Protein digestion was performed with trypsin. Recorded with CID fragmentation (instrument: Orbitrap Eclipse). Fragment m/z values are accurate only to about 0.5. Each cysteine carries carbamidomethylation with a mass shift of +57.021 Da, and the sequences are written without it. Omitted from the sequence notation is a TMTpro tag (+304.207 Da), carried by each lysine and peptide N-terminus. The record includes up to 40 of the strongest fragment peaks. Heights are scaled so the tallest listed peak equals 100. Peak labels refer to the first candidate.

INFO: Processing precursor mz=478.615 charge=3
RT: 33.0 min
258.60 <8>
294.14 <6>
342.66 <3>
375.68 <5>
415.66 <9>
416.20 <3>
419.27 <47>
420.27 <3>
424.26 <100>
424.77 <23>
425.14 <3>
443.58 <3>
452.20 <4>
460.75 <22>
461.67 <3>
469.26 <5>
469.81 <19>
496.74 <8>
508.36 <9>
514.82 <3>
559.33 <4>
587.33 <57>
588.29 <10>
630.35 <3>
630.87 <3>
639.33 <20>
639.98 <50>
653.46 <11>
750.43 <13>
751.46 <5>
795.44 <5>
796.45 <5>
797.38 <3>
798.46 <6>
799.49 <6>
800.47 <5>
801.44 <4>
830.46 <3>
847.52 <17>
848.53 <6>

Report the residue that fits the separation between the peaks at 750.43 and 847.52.
Observed 97.09, residue mass 97.05, matched to proline (P).

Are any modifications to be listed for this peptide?
No, nothing to report.

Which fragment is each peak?
y6 = 653.46; y7 = 750.43; y7^2 = 375.68; y8 = 847.52; y8^2 = 424.26; y10^2 = 508.36; b1 = 419.27; b2^2 = 258.60; b3 = 587.33; b10^2 = 630.35; y8-17 = 830.46; a3 = 559.33; b1+i = 420.27; b3+i = 588.29; y7+i = 751.46; y8+i = 848.53

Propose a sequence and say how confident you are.
NPAPPPARPGR
Match confidence: secure

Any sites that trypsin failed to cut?
None present.

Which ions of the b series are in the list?
b1, b2, b3 and b10.

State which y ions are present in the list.
y6, y7, y8 and y10.

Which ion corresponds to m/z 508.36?
m/z 508.36 corresponds to y10^2, i.e. the last 10 residues (PAPPPARPGR), charge 2+.